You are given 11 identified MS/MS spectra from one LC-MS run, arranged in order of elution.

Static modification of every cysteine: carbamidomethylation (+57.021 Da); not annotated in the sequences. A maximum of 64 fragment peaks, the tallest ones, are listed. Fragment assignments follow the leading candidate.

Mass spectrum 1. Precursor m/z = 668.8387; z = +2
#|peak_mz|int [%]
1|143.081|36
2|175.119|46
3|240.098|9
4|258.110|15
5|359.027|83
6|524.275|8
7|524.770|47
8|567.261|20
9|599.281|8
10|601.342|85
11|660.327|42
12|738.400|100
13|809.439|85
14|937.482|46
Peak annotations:
mz,ion
175.119,y1 +R
601.342,y6
738.400,y7 +H
809.439,y8 +A
143.081,b2 +AA
599.281,b6
524.770,y10-17^2
660.327,prec-17^2
240.098,internal EQ-18
258.110,internal EQ
Top candidate: AAEQQAHGAQAVR
Reliability: confident, 99%
Alternative assignments: none in contention
Chemical formula: C54H89N21O19
Calculated mass: 1335.6644 Da
Bonds covered: 5 of 12
Protein's organism: Pseudomonas putida

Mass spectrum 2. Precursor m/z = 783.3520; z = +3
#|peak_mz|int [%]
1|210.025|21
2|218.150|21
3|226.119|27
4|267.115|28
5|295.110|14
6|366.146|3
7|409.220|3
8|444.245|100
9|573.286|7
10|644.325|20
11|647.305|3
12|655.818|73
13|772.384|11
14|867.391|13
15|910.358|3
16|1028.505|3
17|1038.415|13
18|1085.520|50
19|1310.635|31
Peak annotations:
mz,ion
218.150,y2 +AK
444.245,y4 +PE
573.286,y5 +E
644.325,y6 +A
772.384,y7 +Q
1028.505,y10 +GAQ
1085.520,y11 +G
1310.635,y13 +PQ
655.818,y13^2
295.110,b2 +MY
366.146,b3 +A
910.358,b8
1038.415,b9 +Q
647.305,y13-17^2
267.115,a2
226.119,internal QP
Top candidate: MYAEQSAEQPQGGAQQAEPEAK
Reliability: confident, 99%
Alternative assignments: none in contention
Chemical formula: C97H150N28O38S
Calculated mass: 2347.0387 Da
Bonds covered: 11 of 21
Protein's organism: Pseudomonas putida

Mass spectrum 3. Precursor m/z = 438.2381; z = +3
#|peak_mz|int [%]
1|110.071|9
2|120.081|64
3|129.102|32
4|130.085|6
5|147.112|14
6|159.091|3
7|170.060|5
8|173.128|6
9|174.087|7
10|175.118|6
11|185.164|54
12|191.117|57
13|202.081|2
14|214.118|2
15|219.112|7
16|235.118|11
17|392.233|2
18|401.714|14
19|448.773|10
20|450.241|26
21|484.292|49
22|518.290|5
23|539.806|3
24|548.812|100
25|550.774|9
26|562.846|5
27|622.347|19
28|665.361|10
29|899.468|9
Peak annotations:
mz,ion
147.112,y1 +K
518.290,y5
665.361,y6 +F
401.714,y7^2 +H
899.468,y8 +P
450.241,y8^2
550.774,y10^2 +NS
129.102,y1-18
130.085,y1-17
185.164,a2
174.087,internal NS-28
202.081,internal NS
214.118,internal VN
235.118,internal PH
110.071,imm H
120.081,imm F
Top candidate: LVNSPHFGLSNK
Reliability: confident, 99%
Alternative assignments: none in contention
Chemical formula: C59H93N17O17
Calculated mass: 1311.6935 Da
Bonds covered: 6 of 11
Protein's organism: Pseudomonas putida

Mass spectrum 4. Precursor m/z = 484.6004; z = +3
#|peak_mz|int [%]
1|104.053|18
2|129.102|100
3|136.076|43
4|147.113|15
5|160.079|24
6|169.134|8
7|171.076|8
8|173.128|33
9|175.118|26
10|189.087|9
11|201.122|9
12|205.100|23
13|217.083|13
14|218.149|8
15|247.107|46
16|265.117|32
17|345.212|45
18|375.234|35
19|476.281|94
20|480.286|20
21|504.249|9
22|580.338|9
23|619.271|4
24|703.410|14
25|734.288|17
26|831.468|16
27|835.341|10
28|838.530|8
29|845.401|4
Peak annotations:
mz,ion
175.118,y1 +R
375.234,y3 +TV
476.281,y4 +T
703.410,y6 +NL
831.468,y7 +Q
480.286,y8^2 +K
580.338,y10^2 +SI
845.401,b7-18
265.117,a2
173.128,internal SI-28
201.122,internal SI
136.076,imm Y
Top candidate: EYSIKQNLTTVR
Reliability: confident, 99%
Alternative assignments: none in contention
Chemical formula: C63H106N18O21
Calculated mass: 1450.7780 Da
Bonds covered: 7 of 11
Protein's organism: Pseudomonas putida

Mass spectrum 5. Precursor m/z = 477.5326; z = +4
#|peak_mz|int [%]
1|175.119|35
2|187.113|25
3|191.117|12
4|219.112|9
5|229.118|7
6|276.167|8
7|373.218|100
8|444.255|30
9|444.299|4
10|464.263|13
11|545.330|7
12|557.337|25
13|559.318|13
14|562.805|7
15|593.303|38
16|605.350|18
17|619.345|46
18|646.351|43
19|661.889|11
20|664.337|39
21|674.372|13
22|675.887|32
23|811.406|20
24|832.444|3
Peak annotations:
mz,ion
175.119,y1 +R
276.167,y2 +T
373.218,y3 +P
187.113,y3^2
444.255,y4 +A
557.337,y5 +L
229.118,b2 +ID
562.805,b10^2
619.345,b11^2 +L
675.887,b12^2 +I
Top candidate: IDVSKREPQALILAPTR
Reliability: confident, 99%
Alternative assignments: none in contention
Chemical formula: C84H147N25O25
Calculated mass: 1906.1000 Da
Bonds covered: 8 of 16
Protein's organism: Pseudomonas putida

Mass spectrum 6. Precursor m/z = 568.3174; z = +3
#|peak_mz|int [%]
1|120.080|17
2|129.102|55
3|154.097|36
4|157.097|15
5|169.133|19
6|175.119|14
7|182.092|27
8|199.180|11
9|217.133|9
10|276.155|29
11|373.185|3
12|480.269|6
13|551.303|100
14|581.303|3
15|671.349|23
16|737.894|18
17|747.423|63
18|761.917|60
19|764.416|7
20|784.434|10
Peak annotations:
mz,ion
175.119,y1 +R
551.303,y5
276.155,y5^2
747.423,y7 +PV
373.185,b3 +PFQ
671.349,b6 +QGL
784.434,b7 +L
217.133,a2
120.080,imm F
Top candidate: PFQQGLLATPVPAHAR
Reliability: probable, 90%
Alternative assignments: none in contention
Chemical formula: C78H123N23O20
Calculated mass: 1701.9315 Da
Bonds covered: 6 of 15
Protein's organism: Pseudomonas putida

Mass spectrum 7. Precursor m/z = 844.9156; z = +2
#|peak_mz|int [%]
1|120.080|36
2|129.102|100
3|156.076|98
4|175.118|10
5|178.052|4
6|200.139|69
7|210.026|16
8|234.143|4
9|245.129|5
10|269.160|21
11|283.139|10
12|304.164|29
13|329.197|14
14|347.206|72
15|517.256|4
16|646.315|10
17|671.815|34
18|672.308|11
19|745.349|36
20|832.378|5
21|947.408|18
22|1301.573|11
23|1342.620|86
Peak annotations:
mz,ion
156.076,y1 +H
269.160,y2 +L
646.315,y5 +TFE
832.378,y7 +AD
947.408,y8 +D
1342.620,y12
671.815,y12^2
745.349,y13^2 +F
200.139,b2 +AK
347.206,b3 +F
329.197,b3-18
245.129,internal FP
283.139,internal PAN
120.080,imm F
Top candidate: AKFPANLDADTFELH
Reliability: confident, 99%
Alternative assignments: none in contention
Chemical formula: C77H113N19O24
Calculated mass: 1687.8206 Da
Bonds covered: 7 of 14
Protein's organism: Pseudomonas putida

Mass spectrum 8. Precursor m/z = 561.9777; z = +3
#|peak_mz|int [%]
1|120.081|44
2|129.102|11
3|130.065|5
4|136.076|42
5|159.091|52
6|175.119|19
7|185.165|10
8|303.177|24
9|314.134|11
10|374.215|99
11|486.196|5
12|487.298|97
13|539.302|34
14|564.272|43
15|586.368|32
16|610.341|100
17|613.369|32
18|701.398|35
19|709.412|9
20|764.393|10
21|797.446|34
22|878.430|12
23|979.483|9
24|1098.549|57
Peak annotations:
mz,ion
175.119,y1 +R
303.177,y3 +AG
374.215,y4 +A
487.298,y5 +I
586.368,y6 +V
701.398,y7 +D
613.369,b5
797.446,b7 +PS
1098.549,b9 +WD
486.196,internal PSWD
159.091,imm W
Top candidate: LRLETPSWDVIAAGR
Reliability: confident, 99%
Alternative assignments: none in contention
Chemical formula: C75H122N22O22
Calculated mass: 1682.9104 Da
Bonds covered: 8 of 14
Protein's organism: Pseudomonas putida

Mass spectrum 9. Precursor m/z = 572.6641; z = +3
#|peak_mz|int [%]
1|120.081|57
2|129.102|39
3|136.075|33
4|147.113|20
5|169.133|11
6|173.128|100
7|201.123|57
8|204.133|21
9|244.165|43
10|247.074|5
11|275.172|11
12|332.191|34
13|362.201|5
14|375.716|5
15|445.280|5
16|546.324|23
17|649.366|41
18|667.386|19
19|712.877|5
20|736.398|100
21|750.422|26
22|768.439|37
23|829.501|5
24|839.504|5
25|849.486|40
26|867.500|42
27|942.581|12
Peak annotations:
mz,ion
147.113,y1 +K
204.133,y2 +G
275.172,y3 +A
332.191,y4 +G
445.280,y5 +L
649.366,y7 +GF
736.398,y8 +S
849.486,y9 +L
667.386,b6
768.439,b7 +T
867.500,b8 +V
129.102,y1-18
750.422,b7-18
375.716,b7-18^2
839.504,a8
173.128,internal VT-28
201.123,internal VT
120.081,imm F
Top candidate: SNRLPVTVLSGFLGAGK
Reliability: confident, 99%
Alternative assignments: none in contention
Chemical formula: C77H130N22O22
Calculated mass: 1714.9730 Da
Bonds covered: 10 of 16
Protein's organism: Pseudomonas putida

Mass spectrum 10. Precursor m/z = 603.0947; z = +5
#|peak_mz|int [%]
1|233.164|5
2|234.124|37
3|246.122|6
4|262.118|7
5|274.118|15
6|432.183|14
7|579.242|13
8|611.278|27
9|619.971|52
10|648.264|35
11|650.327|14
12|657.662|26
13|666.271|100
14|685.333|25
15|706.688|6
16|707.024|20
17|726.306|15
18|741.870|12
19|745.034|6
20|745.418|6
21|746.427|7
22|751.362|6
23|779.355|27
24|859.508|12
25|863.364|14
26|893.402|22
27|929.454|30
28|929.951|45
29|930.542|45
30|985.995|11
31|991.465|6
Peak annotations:
mz,ion
611.278,y5
726.306,y6 +D
863.364,y7 +H
432.183,y7^2
991.465,y8 +K
685.333,y11^2 +HQI
741.870,y12^2 +L
929.454,y15^2 +NNF
619.971,y15^3
985.995,y16^2 +I
657.662,y16^3
706.688,y17^3 +F
579.242,b5
666.271,b6 +S
779.355,b7 +I
893.402,b8 +N
648.264,b6-18
751.362,a7
234.124,internal NF-28
262.118,internal NF
707.024,y17^3 isotope
929.951,y15^2 isotope
Top candidate: KGDYDSINFINNFLHQIKHDGTYDR via the M+1 peak
Reliability: probable, 85%
Alternative assignments: something unlisted, unlikely, 15%
Chemical formula: C134H196N38O42
Calculated mass: 3009.4369 Da
Bonds covered: 12 of 24

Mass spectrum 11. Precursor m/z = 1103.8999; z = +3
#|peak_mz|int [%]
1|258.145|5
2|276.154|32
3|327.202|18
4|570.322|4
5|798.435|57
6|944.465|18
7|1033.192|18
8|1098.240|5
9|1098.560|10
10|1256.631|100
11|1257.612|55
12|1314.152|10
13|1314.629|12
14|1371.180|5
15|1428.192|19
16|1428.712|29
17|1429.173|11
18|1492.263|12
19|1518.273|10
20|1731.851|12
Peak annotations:
mz,ion
276.154,y2 +EK
1731.851,y14
944.465,y16^2 +GV
1256.631,y22^2
1314.152,y23^2 +D
1428.192,y25^2 +DL
1492.263,y26^2 +K
327.202,b3 +NVL
570.322,b5 +KD
798.435,b7 +LD
258.145,y2-18
1098.240,prec-17^3
Top candidate: NVLKDLDPELAVDGVWDNLEVVTRVEDEK
Reliability: probable, 90%
Alternative assignments: none in contention
Chemical formula: C145H233N37O51
Calculated mass: 3308.6776 Da
Bonds covered: 8 of 28
Protein's organism: Pseudomonas putida

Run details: Species of origin: Pseudomonas putida KT2440. Conditions of this sample: strain: PaW85 (KT2440 isogenic); material: whole cells; genotype: wild type; medium: M9 glucose + casamino acids; time: mid-log phase. Proteolysis: trypsin. The instrument used was LTQ Orbitrap XL.